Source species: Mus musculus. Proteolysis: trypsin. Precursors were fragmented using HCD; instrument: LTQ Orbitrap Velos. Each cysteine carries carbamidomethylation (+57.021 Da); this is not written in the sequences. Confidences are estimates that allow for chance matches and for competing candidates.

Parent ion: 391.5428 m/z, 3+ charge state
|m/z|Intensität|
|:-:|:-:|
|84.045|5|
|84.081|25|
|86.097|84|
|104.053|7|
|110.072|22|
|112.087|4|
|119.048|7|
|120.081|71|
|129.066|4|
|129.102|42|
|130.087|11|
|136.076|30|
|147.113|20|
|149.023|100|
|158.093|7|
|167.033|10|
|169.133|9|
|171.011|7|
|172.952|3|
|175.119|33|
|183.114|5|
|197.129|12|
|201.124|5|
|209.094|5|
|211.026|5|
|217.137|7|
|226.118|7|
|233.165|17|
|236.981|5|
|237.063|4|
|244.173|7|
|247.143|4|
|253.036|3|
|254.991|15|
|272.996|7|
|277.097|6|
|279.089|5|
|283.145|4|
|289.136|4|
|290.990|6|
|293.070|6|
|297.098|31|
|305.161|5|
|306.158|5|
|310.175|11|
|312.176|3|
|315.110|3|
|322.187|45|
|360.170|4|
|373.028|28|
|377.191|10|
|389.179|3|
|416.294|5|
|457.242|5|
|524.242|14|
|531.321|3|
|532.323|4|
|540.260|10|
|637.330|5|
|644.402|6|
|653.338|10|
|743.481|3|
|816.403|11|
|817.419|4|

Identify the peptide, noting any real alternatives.
IDKYLYAMR
ID confidence: 99%
Alternative assignments: none

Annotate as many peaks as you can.
175.119 = y1 +R, 306.158 = y2 +M, 377.191 = y3 +A, 540.260 = y4 +Y, 653.338 = y5 +L, 816.403 = y6 +Y, 158.093 = y1-NH3, 289.136 = y2-NH3, 360.170 = y3-NH3, 201.124 = a2, 84.081 = Imm-K-NH3, 86.097 = Imm-L/I, 104.053 = Imm-M, 112.087 = Imm-R-NH3, 136.076 = Imm-Y